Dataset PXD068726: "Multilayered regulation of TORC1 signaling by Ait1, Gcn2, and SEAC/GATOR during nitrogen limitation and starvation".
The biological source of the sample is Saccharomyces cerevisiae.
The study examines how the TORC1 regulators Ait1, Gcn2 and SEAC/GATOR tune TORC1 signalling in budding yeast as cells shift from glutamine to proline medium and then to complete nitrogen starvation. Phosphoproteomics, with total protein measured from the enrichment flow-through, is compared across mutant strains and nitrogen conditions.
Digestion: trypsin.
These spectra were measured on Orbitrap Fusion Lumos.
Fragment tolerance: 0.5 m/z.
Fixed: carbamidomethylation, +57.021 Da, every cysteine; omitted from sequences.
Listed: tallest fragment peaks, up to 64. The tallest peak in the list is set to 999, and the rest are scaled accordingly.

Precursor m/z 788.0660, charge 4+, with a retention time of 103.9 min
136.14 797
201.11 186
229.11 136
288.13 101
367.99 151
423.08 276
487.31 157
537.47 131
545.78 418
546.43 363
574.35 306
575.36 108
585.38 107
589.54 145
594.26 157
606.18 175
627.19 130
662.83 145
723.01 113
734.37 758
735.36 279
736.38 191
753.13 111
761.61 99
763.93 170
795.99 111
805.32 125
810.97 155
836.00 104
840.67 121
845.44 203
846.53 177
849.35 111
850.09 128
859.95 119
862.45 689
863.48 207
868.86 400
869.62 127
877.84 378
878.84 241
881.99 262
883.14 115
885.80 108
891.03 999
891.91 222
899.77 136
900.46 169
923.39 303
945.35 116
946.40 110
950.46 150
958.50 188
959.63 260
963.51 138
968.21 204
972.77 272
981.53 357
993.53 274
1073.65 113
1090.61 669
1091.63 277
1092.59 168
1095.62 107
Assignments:
- y4, 487.31
- y5 +S, 574.35
- y6 +C, 734.37
- y7 +Q, 862.45
- y8 +M, 993.53
- y9 +P, 1090.61
- y9++, 545.78
- y14++, 840.67
- y15++ +G, 868.86
- y7-NH3, 845.44
- b16-H3PO4++, 849.35
- b17-H3PO4++, 899.77
- b18-H3PO4++, 981.53
- b20-H3PO4++, 1095.62
- p-H3PO4++++, 763.93
- imm Y, 136.14
- y5 M+1, 575.36
- y6 M+1, 735.36
- y7 M+1, 863.48
- y9 M+1, 1091.63
Top candidate: S[Phospho]DEEHTFETADAGSS[Phospho]ATYPMQCSALRK (prob. 0.15); or SDEEHTFET[Phospho]ADAGSS[Phospho]ATYPMQCSALRK (prob. 0.15); or SDEEHT[Phospho]FETADAGSS[Phospho]ATYPMQCSALRK (prob. 0.10); or S[Phospho]DEEHTFETADAGS[Phospho]SATYPMQCSALRK (prob. 0.05)
Precursor neutral mass: 3148.235 Da